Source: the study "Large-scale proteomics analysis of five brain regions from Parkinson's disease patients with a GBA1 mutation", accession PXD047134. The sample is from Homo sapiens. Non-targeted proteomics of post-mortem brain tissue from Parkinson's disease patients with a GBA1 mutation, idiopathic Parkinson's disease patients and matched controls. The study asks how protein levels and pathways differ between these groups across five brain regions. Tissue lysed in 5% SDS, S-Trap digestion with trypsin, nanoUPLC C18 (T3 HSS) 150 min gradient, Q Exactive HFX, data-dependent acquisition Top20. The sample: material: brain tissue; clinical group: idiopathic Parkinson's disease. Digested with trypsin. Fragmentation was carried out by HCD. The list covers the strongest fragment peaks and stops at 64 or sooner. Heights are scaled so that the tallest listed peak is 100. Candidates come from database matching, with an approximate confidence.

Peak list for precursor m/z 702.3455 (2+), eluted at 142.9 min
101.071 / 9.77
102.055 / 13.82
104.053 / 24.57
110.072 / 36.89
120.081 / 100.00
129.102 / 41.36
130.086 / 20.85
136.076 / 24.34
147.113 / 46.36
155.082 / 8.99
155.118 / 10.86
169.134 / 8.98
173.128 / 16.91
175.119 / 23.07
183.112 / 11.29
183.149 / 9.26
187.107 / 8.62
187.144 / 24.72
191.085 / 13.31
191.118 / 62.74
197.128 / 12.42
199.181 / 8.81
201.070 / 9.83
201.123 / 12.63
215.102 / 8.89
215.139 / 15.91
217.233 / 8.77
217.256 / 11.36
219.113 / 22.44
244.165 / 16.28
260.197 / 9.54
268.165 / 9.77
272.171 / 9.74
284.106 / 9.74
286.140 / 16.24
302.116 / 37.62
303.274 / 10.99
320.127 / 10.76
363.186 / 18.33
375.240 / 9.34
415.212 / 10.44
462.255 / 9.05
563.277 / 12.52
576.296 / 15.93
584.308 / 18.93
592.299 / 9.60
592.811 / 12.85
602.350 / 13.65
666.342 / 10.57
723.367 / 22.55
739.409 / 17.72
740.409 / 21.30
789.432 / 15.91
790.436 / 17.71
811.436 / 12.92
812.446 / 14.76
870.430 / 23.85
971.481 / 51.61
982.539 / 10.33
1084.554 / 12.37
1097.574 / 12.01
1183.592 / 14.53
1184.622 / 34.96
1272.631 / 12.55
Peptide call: MSTLTFFNVSEK
ID confidence: very strong
Alternatives: none in contention
Mods: none; Molecular formula: C63H98N14O20S; Explained intensity: 42%; Bonds covered: 9 of 11; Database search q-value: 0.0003; Protein: Opioid-binding protein/cell adhesion molecule (OPCML, Q14982); Location: 278-289; Observed mass: 1402.676 Da
Interpreted peaks: 102.055 (imm(E)); 104.053 (imm(M)); 120.081 (imm(F)); 129.102 (y1-H2O); 130.086 (y1-NH3); 147.113 (y1); 191.085 (a2); 201.070 (b2-H2O); 302.116 (b3-H2O); 320.127 (b3); 363.186 (y3); 462.255 (y4); 576.296 (y5); 584.308 (y10-H2O++); 723.367 (y6); 870.430 (y7); 971.481 (y8); 1084.554 (y9); 1272.631 (y11)